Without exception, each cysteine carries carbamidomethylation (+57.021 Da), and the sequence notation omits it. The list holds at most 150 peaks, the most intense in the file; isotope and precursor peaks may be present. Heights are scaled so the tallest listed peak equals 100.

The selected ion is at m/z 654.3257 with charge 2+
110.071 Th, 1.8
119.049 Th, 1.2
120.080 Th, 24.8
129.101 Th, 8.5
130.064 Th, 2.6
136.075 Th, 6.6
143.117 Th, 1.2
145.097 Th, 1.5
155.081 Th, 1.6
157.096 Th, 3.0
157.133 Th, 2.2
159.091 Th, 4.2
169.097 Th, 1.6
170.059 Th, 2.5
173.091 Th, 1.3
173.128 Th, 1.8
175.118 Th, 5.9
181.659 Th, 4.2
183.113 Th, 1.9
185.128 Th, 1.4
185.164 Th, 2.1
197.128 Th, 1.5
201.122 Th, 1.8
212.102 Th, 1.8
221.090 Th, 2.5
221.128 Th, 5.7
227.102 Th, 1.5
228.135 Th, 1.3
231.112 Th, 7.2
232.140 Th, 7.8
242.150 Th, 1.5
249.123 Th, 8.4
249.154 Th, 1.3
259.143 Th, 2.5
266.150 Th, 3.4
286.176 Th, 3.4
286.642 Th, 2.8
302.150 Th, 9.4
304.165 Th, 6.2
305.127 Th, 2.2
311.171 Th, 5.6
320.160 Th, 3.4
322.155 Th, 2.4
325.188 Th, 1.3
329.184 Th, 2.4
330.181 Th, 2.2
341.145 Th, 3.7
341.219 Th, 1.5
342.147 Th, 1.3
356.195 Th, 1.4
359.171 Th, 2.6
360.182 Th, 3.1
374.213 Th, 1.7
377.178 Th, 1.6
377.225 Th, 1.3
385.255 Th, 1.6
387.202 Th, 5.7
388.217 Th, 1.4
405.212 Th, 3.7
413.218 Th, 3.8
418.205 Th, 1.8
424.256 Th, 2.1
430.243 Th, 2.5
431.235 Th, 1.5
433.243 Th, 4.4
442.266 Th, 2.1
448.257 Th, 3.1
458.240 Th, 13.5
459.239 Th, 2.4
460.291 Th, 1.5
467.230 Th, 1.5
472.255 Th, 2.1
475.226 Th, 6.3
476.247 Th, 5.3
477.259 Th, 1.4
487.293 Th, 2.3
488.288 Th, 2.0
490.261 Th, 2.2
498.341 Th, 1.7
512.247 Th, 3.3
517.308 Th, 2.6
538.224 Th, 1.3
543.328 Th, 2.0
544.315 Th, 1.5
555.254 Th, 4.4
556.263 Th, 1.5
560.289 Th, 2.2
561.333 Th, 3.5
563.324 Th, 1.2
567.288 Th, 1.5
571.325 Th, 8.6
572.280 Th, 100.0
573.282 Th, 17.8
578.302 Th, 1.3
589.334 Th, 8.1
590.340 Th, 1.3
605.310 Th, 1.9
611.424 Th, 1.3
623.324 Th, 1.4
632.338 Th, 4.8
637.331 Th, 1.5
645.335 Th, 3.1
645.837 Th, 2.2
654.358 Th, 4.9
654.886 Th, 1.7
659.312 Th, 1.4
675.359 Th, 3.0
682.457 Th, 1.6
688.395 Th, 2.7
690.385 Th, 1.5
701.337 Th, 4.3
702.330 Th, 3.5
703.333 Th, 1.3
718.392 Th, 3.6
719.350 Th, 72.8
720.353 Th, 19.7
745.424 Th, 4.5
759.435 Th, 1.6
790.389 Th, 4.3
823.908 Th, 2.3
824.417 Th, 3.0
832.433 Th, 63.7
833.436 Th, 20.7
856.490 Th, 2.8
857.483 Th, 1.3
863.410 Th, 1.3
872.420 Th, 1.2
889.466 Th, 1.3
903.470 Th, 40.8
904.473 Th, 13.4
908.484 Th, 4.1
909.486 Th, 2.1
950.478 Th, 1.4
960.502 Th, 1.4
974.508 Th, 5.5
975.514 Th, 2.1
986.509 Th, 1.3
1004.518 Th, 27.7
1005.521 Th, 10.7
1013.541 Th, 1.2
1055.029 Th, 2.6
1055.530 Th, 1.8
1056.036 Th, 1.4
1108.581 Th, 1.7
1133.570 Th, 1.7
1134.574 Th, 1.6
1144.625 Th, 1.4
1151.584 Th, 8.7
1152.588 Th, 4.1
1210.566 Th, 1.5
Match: MVSLNSSLPGM(ox)R
Certainty: leaning, 75%
Precursor neutral mass: 1306.637 Da
Fragment ions:
* 175.12 = y(1)+ +R
* 322.16 = y(2)+ +M(ox)
* 231.11 = b(2)+ +MV
* 431.24 = b(4)+ +SL
* 719.35 = b(7)+ +NSS
* 832.43 = b(8)+ +L
* 986.51 = b(10)+ +PG
* 305.13 = y(2)-NH3+
* 572.28 = y(5)-NH3+
* 659.31 = y(6)-NH3+
* 1013.54 = y(10)-CH4SO+
* 413.22 = b(4)-H2O+
* 701.34 = b(7)-H2O+
* 645.34 = parent-H2O++
* 155.08 = PG internal
* 173.13 = SL-CO internal
* 183.11 = SL-H2O internal
* 201.12 = SL internal
* 228.14 = LN internal
* 573.28 = y(5)-NH3+ M+1
* 645.84 = parent-H2O++ M+1
* 720.35 = b(7)+ M+1
* 833.44 = b(8)+ M+1

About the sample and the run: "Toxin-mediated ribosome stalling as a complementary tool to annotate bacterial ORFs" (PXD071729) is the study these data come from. Material from Mycobacterium tuberculosis H37Rv was analysed. The digesting enzyme was trypsin. What were the spectra measured on? Orbitrap Eclipse.